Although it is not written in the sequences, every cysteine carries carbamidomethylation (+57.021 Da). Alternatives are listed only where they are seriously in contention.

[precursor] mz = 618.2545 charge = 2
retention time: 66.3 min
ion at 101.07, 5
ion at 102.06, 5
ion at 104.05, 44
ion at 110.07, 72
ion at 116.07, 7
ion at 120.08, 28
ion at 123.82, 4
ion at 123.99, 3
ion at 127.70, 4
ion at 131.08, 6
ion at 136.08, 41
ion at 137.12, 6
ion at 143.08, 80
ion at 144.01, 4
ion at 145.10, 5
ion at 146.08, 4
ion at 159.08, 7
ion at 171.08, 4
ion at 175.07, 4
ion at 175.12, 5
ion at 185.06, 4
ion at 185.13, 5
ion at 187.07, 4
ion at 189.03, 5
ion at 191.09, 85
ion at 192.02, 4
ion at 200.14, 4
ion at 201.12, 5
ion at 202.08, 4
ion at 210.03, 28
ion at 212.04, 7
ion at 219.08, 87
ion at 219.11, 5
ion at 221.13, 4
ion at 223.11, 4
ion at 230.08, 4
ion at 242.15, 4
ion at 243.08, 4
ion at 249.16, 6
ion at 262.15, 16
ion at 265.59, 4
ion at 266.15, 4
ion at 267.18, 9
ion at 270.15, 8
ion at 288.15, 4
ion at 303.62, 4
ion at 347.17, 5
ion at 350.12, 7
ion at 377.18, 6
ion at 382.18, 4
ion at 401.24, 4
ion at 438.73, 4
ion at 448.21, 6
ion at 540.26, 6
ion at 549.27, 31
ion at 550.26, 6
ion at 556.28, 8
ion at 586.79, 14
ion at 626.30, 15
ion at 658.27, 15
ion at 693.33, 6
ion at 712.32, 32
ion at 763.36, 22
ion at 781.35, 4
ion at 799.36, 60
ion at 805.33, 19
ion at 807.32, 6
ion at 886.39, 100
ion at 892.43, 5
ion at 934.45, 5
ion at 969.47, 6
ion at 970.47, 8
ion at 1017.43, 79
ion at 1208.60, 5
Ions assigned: immonium M (104.05), immonium Y (136.08), int(AD-CO) (159.08), int(SS) (175.07), int(AD) (187.07), a2 (191.09), b2 (219.08), y2 (262.15), b3 (350.12), y3 (377.18), y4 (448.21), y5 (549.27), y6 (712.32), y7-H2O (781.35), y7 (799.36), y8 (886.39), y9 (1017.43)
Leading candidate: SMMSSYTADRS
Estimated probability: 99%
Modifications: none; Formula: C48H78N14O20S2; Calculated mass: 1234.4958 Da; Precursor mass error: -1.1 ppm; Explained intensity: 53%; Cleavages seen: 8 of 10; Protein: Protein SON (SON, P18583); Position in protein: 1113-1123; Order taken from the database: S1-M2, R10-S11

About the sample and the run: In terms of species, the sample is from Homo sapiens. Recorded for this sample: material: cultured cells; method: SILAC triplex (light, medium, heavy), Q Exactive HCD DDA; mixed cell types: embryonic stem cells, embryonic stem cell-derived MSC, bone marrow-derived MSC; extract: chromatin-bound protein fraction; fraction: 4. The peptide ions were fragmented by HCD.